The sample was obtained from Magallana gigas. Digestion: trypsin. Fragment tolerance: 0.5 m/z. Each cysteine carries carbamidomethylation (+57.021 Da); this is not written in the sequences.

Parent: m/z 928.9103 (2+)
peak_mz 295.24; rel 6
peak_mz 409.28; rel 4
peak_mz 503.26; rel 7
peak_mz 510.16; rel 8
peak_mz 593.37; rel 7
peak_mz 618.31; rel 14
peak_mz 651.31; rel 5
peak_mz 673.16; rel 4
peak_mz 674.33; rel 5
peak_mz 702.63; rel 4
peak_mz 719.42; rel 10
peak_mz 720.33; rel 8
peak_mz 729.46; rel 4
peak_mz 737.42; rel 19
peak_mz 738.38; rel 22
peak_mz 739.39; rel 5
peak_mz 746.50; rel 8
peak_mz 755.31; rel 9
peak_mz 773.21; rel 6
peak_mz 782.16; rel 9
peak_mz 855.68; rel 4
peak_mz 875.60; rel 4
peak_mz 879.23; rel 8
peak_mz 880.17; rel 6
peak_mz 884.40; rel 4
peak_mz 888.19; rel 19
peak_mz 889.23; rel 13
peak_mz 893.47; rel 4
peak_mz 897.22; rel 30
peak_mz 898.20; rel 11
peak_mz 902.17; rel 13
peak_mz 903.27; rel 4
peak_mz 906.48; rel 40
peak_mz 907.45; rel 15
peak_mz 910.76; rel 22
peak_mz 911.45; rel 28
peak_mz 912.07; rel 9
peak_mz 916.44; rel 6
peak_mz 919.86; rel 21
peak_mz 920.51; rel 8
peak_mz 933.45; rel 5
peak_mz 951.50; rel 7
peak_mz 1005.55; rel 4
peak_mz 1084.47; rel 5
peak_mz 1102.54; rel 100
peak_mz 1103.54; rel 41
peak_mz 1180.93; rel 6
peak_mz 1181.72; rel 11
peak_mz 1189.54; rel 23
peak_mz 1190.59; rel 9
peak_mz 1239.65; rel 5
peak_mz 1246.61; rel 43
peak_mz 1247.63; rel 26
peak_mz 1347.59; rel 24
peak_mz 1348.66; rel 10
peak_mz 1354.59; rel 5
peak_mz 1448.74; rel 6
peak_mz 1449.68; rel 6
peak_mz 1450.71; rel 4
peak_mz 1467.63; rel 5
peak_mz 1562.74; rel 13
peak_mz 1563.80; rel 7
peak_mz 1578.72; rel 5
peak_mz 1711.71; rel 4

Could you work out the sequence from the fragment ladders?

The uncharged mass of the precursor at m/z 928.9103 (2+) is 1855.806 Da.

y ladder as read from the C-terminus, with water plus a proton (19.018) as the base:
y ion 503.26: +484.24 = a gap of unknown composition
y ion 618.31: +115.05 = D
y ion 746.50: +128.19 = K/Q
y ion 906.48: +159.98 = C(+57.02)
y ion 1005.55: +99.07 = V
y ion 1102.54: +96.99 = P
y ion 1189.54: +87.00 = S
y ion 1246.61: +57.07 = G
y ion 1347.59: +100.98 = T
y ion 1448.74: +101.15 = T
y ion 1562.74: +114.00 = N
MH+ - last y ion: 294.07 = a gap (could be F + F, or F + M(+15.99), or M + Y, or M(+15.99) + M(+15.99), in either order)

The b ions, taken from the N-terminus, build up from a proton (1.007):
b2 295.24: +294.23 = a gap (could be F + F, or F + M(+15.99), or M + Y, or M(+15.99) + M(+15.99), in either order)
b3 409.28: +114.04 = N
b4 510.16: +100.88 = T
b ion 755.31: +245.15 = a gap (could be M + N, in either order)
b ion 951.50: +196.19 = a gap (could be P + V, in either order)
b ion 1239.65: +288.15 = a gap (could be C(+57.02) + K/Q, in either order)
b ion 1354.59: +114.94 = D
b ion 1467.63: +113.04 = L/I
Subtracting water and the last b ion from MH+: 371.17 = a gap of unknown composition

Reading, N- to C-terminus: [gap 294.23]NTTGSPVC(K/Q)DL[gap 371.17] (unresolved stretches are given as masses). Any L could be I.

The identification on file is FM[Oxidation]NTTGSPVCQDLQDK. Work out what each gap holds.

Gap 294.23 -> FM[Oxidation] (294.104)
Gap 371.17 -> QDK (371.180)
Its calculated mass is 1855.808 Da, and the precursor gives 1855.806.

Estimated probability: 99%
Peak labels: y4 = 503.26, y5 = 618.31, y6 = 746.50, y7 = 906.48, y8 = 1005.55, y9 = 1102.54, y10 = 1189.54, y11 = 1246.61, y12 = 1347.59, y12^2 = 674.33, y13 = 1448.74, y14 = 1562.74, y14^2 = 782.16, b2 = 295.24, b3 = 409.28, b4 = 510.16, b7 = 755.31, b9 = 951.50, b11 = 1239.65, b12 = 1354.59, b13 = 1467.63, y6-NH3 = 729.46, y9-H2O = 1084.47, b5-H2O = 593.37, b6-NH3 = 651.31, b7-H2O = 737.42, b7-NH3 = 738.38, b9-H2O = 933.45, b14-NH3 = 1578.72, parent-H2O^2 = 919.86, b7-NH3 13C = 739.39, y7 13C = 907.45, y9 13C = 1103.54, y10 13C = 1190.59, y11 13C = 1247.63, y12 13C = 1348.66, y14 13C = 1563.80